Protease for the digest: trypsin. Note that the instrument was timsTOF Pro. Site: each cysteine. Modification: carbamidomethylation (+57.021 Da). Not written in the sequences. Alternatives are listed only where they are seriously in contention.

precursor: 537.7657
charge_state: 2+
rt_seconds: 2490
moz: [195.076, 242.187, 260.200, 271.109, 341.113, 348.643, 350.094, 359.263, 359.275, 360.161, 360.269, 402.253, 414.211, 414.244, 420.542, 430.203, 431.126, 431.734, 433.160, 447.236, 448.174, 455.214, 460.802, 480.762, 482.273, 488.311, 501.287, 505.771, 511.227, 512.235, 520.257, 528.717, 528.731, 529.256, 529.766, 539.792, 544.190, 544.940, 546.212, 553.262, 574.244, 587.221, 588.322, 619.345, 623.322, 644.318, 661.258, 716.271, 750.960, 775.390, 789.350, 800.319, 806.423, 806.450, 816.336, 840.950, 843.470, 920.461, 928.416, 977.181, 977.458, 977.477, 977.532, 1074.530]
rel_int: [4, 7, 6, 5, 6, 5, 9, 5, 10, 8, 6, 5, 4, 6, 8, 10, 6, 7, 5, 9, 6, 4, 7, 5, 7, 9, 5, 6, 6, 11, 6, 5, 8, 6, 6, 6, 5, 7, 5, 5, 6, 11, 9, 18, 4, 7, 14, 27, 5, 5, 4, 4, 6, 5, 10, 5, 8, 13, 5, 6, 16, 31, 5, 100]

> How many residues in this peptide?
9 residues in total.

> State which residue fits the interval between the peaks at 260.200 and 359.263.
Delta = 99.063; match: valine (V) (residue mass 99.068).

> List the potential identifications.
PGDWMEVLK
Confidence: 99%
Next best: none in contention

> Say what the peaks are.
242.19,y2-H2O
260.20,y2
359.26,y3
360.16,internal MEV
488.31,y4
529.26,precursor-NH3²⁺
587.22,b5
619.35,y5
716.27,b6
920.46,y7
928.42,b8
977.48,y8
1074.53,precursor

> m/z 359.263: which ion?
The signal at m/z 359.263 is annotated y3: the last 3 residues (VLK), charge 1+.